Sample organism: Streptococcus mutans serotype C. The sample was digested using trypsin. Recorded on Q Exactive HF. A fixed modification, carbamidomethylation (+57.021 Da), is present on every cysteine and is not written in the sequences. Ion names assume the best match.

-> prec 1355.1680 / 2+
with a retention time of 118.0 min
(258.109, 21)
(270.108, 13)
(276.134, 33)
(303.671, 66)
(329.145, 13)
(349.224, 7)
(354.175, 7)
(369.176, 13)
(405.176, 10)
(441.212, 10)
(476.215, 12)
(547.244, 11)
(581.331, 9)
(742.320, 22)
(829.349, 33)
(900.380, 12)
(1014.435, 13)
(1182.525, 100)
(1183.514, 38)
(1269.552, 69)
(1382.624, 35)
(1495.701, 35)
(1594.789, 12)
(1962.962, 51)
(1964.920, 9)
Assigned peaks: {"y10": 1182.525, "y11": 1269.552, "y18": 1962.962, "y13": 1495.701, "y12": 1382.624, "internal FQ": 276.134, "y6": 829.349, "y5": 742.320, "internal QE": 258.109, "internal QEA": 329.145, "y8": 1014.435, "internal PGD": 270.108, "internal PGDV": 369.176, "y7": 900.380, "y14": 1594.789, "internal AFQE": 476.215, "y3": 441.212, "internal FQE": 405.176, "internal PGDVVL": 581.331, "internal PANA": 354.175}
Best match: IAFQEASPGDVVLLSPANASWDMYK [0.90]
Calculated monoisotopic mass: 2708.3156 Da; Precursor error: +2.2 ppm; Backbone bonds with an ion: 11 of 24; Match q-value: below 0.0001; Protein's organism: Streptococcus mutans; Order not shown by the fragments: I1-S7, P8-V11, P16-A17, W21-D22, M23-K25